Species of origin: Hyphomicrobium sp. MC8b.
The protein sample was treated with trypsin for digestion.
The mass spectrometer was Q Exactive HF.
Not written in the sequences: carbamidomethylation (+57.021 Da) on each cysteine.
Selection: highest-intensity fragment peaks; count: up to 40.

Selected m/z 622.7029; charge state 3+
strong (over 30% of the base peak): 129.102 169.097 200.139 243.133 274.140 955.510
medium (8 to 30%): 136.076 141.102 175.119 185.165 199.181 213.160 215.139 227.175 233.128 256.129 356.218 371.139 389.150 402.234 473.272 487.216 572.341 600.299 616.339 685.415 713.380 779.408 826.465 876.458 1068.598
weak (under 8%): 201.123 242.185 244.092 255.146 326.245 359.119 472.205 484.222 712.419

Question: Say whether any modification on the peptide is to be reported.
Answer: No modifications to list.

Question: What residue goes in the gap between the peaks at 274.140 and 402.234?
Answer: Gap of 128.094 observed, consistent with residue mass 128.095 for lysine (K).

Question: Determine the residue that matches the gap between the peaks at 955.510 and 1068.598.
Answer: Difference 113.088, in line with leucine or isoleucine (L/I) (residue mass 113.084).

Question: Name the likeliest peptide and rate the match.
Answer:
- LEILKDGADILLVAKPAS [secure, 99%]

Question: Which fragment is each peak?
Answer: [(215.139, "a2"), (243.133, "b2"), (244.092, "int. DGA"), (256.129, "y3-H2O"), (274.140, "y3"), (326.245, "int. LLV"), (356.218, "b3"), (359.119, "int. DGAD"), (402.234, "y4"), (473.272, "y5"), (572.341, "y6"), (712.419, "b6"), (955.510, "b9"), (1068.598, "b10")]